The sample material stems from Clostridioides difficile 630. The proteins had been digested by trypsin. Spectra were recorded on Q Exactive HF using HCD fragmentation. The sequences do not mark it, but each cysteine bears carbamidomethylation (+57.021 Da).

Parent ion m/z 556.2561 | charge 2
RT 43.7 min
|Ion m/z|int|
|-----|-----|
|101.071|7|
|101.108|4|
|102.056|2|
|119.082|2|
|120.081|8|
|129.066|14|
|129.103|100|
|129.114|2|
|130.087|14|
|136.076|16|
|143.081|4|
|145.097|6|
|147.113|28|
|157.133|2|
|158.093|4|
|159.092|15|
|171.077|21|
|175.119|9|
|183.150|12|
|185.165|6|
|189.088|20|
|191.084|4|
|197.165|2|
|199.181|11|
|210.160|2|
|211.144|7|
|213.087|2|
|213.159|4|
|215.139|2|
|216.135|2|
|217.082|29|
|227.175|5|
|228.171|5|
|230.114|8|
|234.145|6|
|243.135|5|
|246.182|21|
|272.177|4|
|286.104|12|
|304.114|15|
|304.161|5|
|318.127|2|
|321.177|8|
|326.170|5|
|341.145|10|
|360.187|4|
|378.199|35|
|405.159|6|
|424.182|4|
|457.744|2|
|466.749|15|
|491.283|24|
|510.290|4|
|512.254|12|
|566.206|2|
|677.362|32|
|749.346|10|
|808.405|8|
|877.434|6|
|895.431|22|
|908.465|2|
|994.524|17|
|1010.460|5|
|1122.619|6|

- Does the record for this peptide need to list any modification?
  No modification to report.

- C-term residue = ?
  The residue is lysine (K).

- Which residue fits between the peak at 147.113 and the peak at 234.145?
  The match is serine (S): gap 87.032, residue mass 87.032.

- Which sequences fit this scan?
  TDSMWIGSSK, confident

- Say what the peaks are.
  * 147.113 = y1
* 234.145 = y2
* 321.177 = y3
* 378.199 = y4
* 491.283 = y5
* 677.362 = y6
* 808.405 = y7
* 895.431 = y8
* 1010.460 = y9
* 217.082 = b2
* 304.114 = b3
* 129.103 = y1-H2O
* 130.087 = y1-NH3
* 216.135 = y2-H2O
* 360.187 = y4-H2O
* 286.104 = b3-H2O
* 189.088 = a2
* 318.127 = int. MW
* 405.159 = int. SMW
* 101.108 = Imm-K
* 159.092 = Imm-W

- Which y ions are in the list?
  y1, y2, y3, y4, y5, y6, y7, y8 and y9.

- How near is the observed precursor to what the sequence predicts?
  The deviation from the calculated m/z of 556.2581 is -3.5 ppm.

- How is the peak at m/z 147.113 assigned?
  Peak m/z 147.113 -> y1: the last residue (K), charge 1+.

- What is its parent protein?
  Subtilisin-like serine germination related protease (cspC, Q185C0), residues 441 to 450.